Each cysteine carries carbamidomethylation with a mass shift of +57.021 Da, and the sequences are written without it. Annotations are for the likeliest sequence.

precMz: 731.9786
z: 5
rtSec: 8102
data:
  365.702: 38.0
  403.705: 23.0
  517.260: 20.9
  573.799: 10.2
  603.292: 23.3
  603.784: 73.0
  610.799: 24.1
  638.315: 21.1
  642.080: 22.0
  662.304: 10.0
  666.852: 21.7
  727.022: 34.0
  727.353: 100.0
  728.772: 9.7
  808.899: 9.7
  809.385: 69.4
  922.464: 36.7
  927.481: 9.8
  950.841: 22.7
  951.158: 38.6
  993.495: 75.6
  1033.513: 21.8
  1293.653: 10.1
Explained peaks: b7^2 403.705; b10^2 517.260; b13^2 638.315; y6 662.304; b16^2 808.899; y7 809.385; y8 922.464; y28^3 950.841; y9 993.495; b10 1033.513; y12 1293.653
Shortlist:
1) HTKPNPMAGVQGGIVEKEAPLHASNVAIFNGETNK 90%
PTMs: none; Monoisotopic mass: 3654.8577 Da; Backbone bonds with an ion: 9 of 34; Organism: Pseudomonas putida; Precursor neutral mass: 3654.857 Da; Residues whose order the peaks leave open: H1-M7, A8-V10, Q11-G13, I14-E16, K17-A23, S24-V26, N30-K35

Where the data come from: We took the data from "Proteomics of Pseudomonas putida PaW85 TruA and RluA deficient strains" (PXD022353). Sample: Pseudomonas putida KT2440. Enzyme: trypsin. For these measurements the instrument was LTQ Orbitrap XL.